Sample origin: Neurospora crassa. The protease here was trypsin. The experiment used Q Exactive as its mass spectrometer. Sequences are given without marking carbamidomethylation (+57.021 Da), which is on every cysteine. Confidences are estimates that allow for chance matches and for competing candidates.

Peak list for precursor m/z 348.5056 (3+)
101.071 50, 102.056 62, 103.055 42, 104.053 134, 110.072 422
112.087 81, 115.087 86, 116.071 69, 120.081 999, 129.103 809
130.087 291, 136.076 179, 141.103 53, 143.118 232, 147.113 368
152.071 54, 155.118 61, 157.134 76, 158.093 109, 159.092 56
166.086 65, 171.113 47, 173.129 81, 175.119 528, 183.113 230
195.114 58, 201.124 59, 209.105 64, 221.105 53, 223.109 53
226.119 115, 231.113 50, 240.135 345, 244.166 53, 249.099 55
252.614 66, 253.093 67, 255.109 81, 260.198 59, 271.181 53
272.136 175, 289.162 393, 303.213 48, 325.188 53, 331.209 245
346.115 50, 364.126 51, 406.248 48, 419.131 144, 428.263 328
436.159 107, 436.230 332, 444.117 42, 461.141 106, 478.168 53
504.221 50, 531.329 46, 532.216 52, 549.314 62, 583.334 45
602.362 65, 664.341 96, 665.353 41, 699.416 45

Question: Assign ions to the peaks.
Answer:
mz,ion
175.12,y1 +R
289.16,y2 +N
436.23,y3 +F
549.31,y4 +I
664.34,y5 +D
158.09,y1-NH3
272.14,y2-NH3
478.17,b4-NH3
101.07,immonium Q
110.07,immonium H
112.09,immonium R-NH3
120.08,immonium F

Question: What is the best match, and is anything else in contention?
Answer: NQHDIFNR
Posterior probability: 99%

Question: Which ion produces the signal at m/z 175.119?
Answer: At m/z 175.119 the ion is y1, which denotes the last residue (R), charge 1+.